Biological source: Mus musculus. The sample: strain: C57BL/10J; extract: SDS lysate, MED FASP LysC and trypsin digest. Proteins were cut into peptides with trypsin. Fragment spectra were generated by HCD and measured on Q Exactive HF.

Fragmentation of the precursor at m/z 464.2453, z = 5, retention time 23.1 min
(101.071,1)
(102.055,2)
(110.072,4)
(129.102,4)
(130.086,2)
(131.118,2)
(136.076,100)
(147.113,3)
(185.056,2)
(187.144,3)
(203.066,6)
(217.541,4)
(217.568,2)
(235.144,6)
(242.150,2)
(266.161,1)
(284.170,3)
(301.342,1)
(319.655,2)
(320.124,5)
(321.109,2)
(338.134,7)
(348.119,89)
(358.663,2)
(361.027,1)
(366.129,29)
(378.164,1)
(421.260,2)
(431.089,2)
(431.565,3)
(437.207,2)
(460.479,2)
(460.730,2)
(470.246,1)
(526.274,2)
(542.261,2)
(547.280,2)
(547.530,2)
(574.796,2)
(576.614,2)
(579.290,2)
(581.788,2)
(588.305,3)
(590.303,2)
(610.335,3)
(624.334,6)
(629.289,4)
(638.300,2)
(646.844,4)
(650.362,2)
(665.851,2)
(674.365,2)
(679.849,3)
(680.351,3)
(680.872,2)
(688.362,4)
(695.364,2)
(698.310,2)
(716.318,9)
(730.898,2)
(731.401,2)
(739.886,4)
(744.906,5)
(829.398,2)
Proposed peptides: {"IQQRGQGAPAREPVISSEEHK": "probable, 90%"}
PTMs: none; Chemical formula: C97H161N33O33; Precursor error: -1.4 ppm; Share of listed intensity explained: 16%; From protein: Cilia- and flagella-associated protein 298 (Cfap298, Q8BL95); Taxon: Mus musculus; Measured neutral mass: 2316.190 Da
Peak annotations:
(101.071,1) "imm(Q)"
(102.055,2) "imm(E)"
(110.072,4) "imm(H)"
(129.102,4) "y1-H2O"
(130.086,2) "y1-NH3"
(131.118,2) "unknown"
(136.076,100) "unknown"
(147.113,3) "y1"
(185.056,2) "unknown"
(187.144,3) "unknown"
(203.066,6) "unknown"
(217.541,4) "unknown"
(217.568,2) "unknown"
(235.144,6) "unknown"
(242.150,2) "b2"
(266.161,1) "y2-H2O"
(284.170,3) "y2"
(301.342,1) "unknown"
(319.655,2) "unknown"
(320.124,5) "unknown"
(321.109,2) "unknown"
(338.134,7) "unknown"
(348.119,89) "unknown"
(358.663,2) "y6 2+"
(361.027,1) "unknown"
(366.129,29) "unknown"
(378.164,1) "unknown"
(421.260,2) "unknown"
(431.089,2) "unknown"
(431.565,3) "b12 3+"
(437.207,2) "unknown"
(460.479,2) "unknown"
(460.730,2) "unknown"
(470.246,1) "unknown"
(526.274,2) "unknown"
(542.261,2) "y4"
(547.280,2) "unknown"
(547.530,2) "unknown"
(574.796,2) "unknown"
(576.614,2) "unknown"
(579.290,2) "unknown"
(581.788,2) "unknown"
(588.305,3) "unknown"
(590.303,2) "unknown"
(610.335,3) "unknown"
(624.334,6) "unknown"
(629.289,4) "y5"
(638.300,2) "unknown"
(646.844,4) "b12 2+"
(650.362,2) "unknown"
(665.851,2) "unknown"
(674.365,2) "unknown"
(679.849,3) "unknown"
(680.351,3) "unknown"
(680.872,2) "unknown"
(688.362,4) "unknown"
(695.364,2) "b13 2+"
(698.310,2) "y6-H2O"
(716.318,9) "y6"
(730.898,2) "unknown"
(731.401,2) "unknown"
(739.886,4) "y13 2+"
(744.906,5) "b14 2+"
(829.398,2) "y7"